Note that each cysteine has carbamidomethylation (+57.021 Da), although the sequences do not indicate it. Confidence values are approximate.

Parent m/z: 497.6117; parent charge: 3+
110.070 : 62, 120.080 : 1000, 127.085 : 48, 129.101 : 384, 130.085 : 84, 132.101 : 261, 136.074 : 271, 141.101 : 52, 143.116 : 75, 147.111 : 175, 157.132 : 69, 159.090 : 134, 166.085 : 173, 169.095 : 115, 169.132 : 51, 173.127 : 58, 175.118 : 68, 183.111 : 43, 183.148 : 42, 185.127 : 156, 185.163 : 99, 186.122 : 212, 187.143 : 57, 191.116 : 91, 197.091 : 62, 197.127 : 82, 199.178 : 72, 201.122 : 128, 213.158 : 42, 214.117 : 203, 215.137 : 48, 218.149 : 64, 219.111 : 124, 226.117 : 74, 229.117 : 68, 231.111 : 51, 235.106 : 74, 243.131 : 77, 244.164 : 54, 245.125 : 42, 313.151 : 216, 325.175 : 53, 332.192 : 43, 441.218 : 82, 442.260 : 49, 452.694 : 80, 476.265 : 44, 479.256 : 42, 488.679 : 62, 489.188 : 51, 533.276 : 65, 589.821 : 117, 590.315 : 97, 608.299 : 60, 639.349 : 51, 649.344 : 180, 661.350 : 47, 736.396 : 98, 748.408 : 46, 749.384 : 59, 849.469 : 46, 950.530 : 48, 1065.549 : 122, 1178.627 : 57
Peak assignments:
120.080 → immonium F
129.101 → y1-H2O
130.085 → y1-NH3
147.111 → y1
186.122 → a2
197.091 → b2-NH3
201.122 → y2-NH3
214.117 → b2
218.149 → y2
332.192 → y3
442.260 → b8 2+
479.256 → y4
533.276 → y9 2+
589.821 → y10 2+
608.299 → y5
639.349 → y11 2+
736.396 → y6
849.469 → y7
950.530 → y8
1065.549 → y9
1178.627 → y10
First choice: VNVLDTLKEFNAK - very high, 99%
Modified residues: none
Chemical formula: C67H111N17O21
Theoretical neutral mass: 1489.8140 Da
Precursor mass error: -0.5 ppm
Bonds covered: 11 of 12
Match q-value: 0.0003
Order not fixed by the main ion series: V1-N2

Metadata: Sample details: organism: human gut metagenome; material: feces (ex vivo cultured gut microbiota). Digestion protease: trypsin. Data were collected with HCD fragmentation on Orbitrap Exploris 480.